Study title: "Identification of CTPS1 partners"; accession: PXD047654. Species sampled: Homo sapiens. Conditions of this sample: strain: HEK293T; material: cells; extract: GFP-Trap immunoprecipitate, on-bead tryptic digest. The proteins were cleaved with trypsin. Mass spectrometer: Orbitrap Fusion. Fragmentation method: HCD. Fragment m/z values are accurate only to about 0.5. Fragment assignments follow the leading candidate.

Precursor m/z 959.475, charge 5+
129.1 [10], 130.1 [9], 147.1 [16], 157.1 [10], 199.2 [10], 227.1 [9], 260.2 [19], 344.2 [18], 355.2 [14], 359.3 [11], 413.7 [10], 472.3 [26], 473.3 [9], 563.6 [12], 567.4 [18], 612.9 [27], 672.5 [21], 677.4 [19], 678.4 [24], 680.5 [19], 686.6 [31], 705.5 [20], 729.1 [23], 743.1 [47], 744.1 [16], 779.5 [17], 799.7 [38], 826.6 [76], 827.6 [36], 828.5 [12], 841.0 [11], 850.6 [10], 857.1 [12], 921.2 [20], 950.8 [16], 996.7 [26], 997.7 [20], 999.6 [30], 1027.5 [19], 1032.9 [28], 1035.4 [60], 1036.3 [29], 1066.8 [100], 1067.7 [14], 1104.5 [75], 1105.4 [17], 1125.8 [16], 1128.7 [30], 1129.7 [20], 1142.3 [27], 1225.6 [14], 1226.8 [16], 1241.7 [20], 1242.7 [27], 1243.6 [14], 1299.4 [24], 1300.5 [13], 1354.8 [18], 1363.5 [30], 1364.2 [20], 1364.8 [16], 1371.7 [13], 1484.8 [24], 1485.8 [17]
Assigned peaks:
  147.1 y1 +K
  260.2 y2 +I
  359.3 y3 +V
  472.3 y4 +L
  826.6 y7 +PEK
  996.7 y9 +GL
  1125.8 y10 +E
  563.6 y10^2+
  1484.8 y13 +DDE
  921.2 y16^2+ +DQL
  1035.4 y18^2+ +PM
  1032.9 y27^3+
  612.9 b9^2+
  1371.7 b10 +F
  686.6 b10^2+
  1363.5 b22^2+
  129.1 y1-H2O
  157.1 a2
  743.1 b11^2+ or y13^2+
  799.7 b12^2+ or y14^2+
  473.3 y4 isotope
  827.6 y7 isotope
  997.7 y9 isotope
  1485.8 y13 isotope
ID: ALDRC[Glutathione]SEGSFLLTTFPRPVTVEPMDQLDDEEGLPEKLVIK
Reliability: very low, 30%
Other contenders: none close